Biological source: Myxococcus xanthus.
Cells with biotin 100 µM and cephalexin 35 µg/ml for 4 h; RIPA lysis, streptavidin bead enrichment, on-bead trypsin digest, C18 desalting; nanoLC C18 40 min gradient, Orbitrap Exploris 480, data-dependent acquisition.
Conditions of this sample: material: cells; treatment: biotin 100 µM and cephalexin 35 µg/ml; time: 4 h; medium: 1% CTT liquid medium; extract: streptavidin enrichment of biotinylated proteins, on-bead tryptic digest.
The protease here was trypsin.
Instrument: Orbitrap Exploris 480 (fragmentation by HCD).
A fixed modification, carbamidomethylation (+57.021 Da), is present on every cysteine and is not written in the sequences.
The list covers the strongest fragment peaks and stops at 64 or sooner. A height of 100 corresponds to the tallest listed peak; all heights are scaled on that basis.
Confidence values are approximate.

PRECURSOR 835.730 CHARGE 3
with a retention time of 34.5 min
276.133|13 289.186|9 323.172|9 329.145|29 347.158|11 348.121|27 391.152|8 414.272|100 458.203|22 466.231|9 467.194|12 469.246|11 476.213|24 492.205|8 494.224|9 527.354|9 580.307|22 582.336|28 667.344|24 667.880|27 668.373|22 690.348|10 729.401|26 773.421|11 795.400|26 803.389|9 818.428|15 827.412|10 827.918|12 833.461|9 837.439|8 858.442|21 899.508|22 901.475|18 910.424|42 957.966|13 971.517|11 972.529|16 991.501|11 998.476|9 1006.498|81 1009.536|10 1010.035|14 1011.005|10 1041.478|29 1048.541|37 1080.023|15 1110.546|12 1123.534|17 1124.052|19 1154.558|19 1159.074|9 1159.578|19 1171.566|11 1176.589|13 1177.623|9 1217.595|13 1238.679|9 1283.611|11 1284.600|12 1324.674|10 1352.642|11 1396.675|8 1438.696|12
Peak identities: 289.19 y3, 580.31 y6, 667.34 y7, 795.40 y8, 910.42 y9, 1041.48 y10, 1154.56 y11, 1283.61 y12, 1396.68 y13, 957.97 y18^2, 1006.50 y19^2, 1080.02 y20^2, 1123.53 y21^2, 1159.07 y22^2, 347.16 b4, 494.22 b5, 827.41 y15-H2O^2, 827.92 y15-NH3^2, 329.15 b4-H2O, 476.21 b5-H2O, 466.23 a5, 1159.58 y22^2 13C
Hits: {"TSASFPAGDKFLELMDQSGAYAAK": "high"}
Mods: none | Chemical formula: C111H169N27O37S | Theoretical neutral mass: 2504.1893 Da | Matched intensity: 39% | Backbone bonds with an ion: 14 of 23 | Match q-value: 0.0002 | Protein's organism: Myxococcus xanthus